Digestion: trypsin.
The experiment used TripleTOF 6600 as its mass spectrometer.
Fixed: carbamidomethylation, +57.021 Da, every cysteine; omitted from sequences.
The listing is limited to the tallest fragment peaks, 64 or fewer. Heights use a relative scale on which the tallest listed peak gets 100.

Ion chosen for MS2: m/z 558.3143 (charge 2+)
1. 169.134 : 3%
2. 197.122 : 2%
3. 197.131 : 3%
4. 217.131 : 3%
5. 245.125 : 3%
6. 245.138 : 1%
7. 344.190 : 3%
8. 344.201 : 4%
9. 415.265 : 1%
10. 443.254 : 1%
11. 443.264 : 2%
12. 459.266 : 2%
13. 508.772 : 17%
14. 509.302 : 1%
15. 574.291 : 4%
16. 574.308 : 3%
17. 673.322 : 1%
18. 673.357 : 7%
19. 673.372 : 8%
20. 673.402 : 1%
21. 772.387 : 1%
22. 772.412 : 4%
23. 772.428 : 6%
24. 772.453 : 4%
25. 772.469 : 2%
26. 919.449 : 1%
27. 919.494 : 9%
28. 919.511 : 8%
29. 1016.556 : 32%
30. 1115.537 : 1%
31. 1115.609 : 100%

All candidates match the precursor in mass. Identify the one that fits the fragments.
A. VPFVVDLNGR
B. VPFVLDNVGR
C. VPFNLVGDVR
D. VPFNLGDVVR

A. Per candidate, the matched b and y ions number 10 for A, 8 for B, 6 for C and 6 for D.

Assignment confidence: high
Fragment assignments: y4 at 459.266, y5 at 574.291, y6 at 673.357, y7 at 772.428, y8 at 919.494, y9 at 1016.556, y9²⁺ at 508.772, b2 at 197.131, b3 at 344.201, b4 at 443.264, a2 at 169.134